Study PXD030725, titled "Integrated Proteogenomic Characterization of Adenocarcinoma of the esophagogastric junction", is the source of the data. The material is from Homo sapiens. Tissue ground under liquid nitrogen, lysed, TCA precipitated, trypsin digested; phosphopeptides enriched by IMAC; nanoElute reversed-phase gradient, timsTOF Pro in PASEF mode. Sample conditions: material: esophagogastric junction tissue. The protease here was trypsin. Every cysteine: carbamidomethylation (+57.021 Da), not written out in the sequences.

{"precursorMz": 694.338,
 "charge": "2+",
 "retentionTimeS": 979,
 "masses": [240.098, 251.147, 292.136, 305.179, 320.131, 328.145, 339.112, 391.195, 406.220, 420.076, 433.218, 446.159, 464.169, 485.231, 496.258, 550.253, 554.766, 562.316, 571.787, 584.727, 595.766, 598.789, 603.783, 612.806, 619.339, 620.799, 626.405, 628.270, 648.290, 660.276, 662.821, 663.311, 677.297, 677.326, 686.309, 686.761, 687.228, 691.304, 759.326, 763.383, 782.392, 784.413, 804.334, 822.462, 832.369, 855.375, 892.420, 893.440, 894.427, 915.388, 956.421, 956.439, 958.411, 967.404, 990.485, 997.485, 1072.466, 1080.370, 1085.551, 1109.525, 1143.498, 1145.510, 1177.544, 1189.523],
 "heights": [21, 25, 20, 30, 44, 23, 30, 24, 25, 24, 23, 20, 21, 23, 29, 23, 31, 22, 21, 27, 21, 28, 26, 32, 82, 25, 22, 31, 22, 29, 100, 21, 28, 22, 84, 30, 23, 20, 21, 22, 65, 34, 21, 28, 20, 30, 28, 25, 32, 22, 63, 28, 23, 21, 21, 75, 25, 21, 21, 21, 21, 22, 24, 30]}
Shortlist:
1. YVQSQYGASVSAK	firm, 99%
Calculated monoisotopic mass: 1386.6779 Da
Matched intensity: 21%
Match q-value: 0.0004
Protein match: Dihydropyrimidine dehydrogenase [NADP(+)] (DPYD, Q12882)
Species: Homo sapiens
Residues whose order the peaks leave open: V2-Q3, S4-Q5, A8-V10, S11-K13
Peaks accounted for: 305.179 (y3) | 391.195 (b3) | 554.766 (y11-NH3^2+) | 562.316 (y6) | 612.806 (y12^2+) | 619.339 (y7) | 782.392 (y8) | 893.440 (y9-NH3) | 967.404 (b9-NH3) | 997.485 (y10)